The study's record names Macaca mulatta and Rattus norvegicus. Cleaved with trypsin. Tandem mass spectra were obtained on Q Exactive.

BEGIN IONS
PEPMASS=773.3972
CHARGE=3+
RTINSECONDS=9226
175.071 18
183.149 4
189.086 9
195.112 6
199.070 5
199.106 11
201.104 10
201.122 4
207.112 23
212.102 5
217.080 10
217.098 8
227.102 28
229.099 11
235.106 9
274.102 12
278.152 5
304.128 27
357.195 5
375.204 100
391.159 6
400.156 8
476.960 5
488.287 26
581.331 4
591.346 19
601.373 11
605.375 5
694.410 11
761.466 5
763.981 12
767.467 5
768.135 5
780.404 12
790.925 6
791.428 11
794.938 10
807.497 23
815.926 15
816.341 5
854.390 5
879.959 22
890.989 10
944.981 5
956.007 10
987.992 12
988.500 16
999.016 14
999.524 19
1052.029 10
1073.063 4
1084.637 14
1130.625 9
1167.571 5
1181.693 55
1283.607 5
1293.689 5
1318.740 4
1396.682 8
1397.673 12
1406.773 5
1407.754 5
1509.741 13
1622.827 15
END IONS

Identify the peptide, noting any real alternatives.
SSFSETVFDHPPSSVIILPMK (0.99)

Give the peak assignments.
y3 375.20; y11 1181.69; b3-H2O 304.13; y4 488.29; y11++ 591.35; y18++ M+1 999.52; b2 175.07; y10 1084.64; y18++ 999.02; y5 601.37; y16++ 890.99; int(FDH) 400.16; b4-H2O 391.16; y14++ 790.93; y3-H2O 357.20; y2 278.15; y12 1318.74

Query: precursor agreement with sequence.
+1.4 ppm, based on a calculated m/z of 773.3961.

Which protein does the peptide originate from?
Protein piccolo (PCLO, F7HKA9, Macaca mulatta), residues 2310 to 2330 (not unique: other genes encoding it, 1).

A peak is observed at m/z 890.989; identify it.
It is y16++ at m/z 890.989: the last 16 residues (TVFDHPPSSVIILPMK), charge 2+.

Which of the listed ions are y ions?
y2, y3, y4, y5, y10, y11, y12, y14, y16 and y18.